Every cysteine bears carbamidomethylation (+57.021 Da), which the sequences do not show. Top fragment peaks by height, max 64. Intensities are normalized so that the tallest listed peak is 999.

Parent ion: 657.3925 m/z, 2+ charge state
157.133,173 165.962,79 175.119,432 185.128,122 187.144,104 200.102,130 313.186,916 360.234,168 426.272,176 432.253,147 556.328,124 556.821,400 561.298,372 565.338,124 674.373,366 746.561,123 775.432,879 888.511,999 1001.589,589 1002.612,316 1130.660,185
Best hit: LAQLLTIEKER
Estimated confidence: 99%
Close rivals: n/a
Theoretical neutral mass: 1312.7715 Da; Precursor error: -0.8 ppm; Matched intensity: 86%
Peak identities: 157.133 a2; 175.119 y1; 185.128 b2; 200.102 int(AQ); 313.186 b3; 426.272 b4; 432.253 y3; 556.328 y9-H2O²⁺; 556.821 y9-NH3²⁺; 561.298 y4; 565.338 y9²⁺; 674.373 y5; 775.432 y6; 888.511 y7; 1001.589 y8

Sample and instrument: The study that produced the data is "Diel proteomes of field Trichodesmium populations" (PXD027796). Conditions of this sample: organism: Trichodesmium; material: colonies of mixed morphology; setting: open ocean surface, subtropical Atlantic; extract: SDS protein extract, tryptic digest. The sample was digested using trypsin. The mass spectrometer was Q Exactive HF.